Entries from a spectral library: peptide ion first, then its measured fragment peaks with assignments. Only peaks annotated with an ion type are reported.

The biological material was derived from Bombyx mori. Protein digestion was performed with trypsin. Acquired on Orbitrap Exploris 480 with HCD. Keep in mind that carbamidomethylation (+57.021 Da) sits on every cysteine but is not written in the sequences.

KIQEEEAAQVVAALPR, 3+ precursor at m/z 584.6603
171.113	6	internal VA
175.119	7	y(1)
200.104	12	internal AQ
200.141	3	internal QV-CO
228.133	3	internal QV
242.151	7	internal IQ
255.145	25	y(2)-NH3
272.172	15	y(2)
370.248	4	b(3)
385.258	10	y(3)
450.229	5	b(8) 2+
456.293	49	y(4)
514.257	6	b(9) 2+
516.194	3	internal QEEE
527.331	100	y(5)
563.792	4	b(10) 2+
626.399	90	y(6)
725.467	38	y(7)
757.380	22	b(6)
828.411	48	b(7)
853.528	8	y(8)
899.451	27	b(8)
999.515	3	a(9)
1010.476	4	b(9)-NH3
1027.507	37	b(9)
1126.584	8	b(10)
Estimated confidence: very strong

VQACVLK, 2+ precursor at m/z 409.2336
86.097	58	imm. L/I
101.071	21	imm. Q
129.102	48	y(1)-H2O
130.086	34	y(1)-NH3
133.043	12	imm. C(cam)
147.113	58	y(1)
211.108	27	b(2)-NH3
228.135	36	b(2)
232.075	45	internal AC
242.186	8	y(2)-H2O
260.106	13	internal CV
260.197	53	y(2)
331.144	60	internal ACV
359.265	20	y(3)
360.134	14	internal QAC
442.176	22	b(4)-NH3
459.203	14	b(4)
519.297	22	y(4)
590.334	100	y(5)
701.367	68	y(6)-NH3
718.391	54	y(6)
Estimated confidence: very strong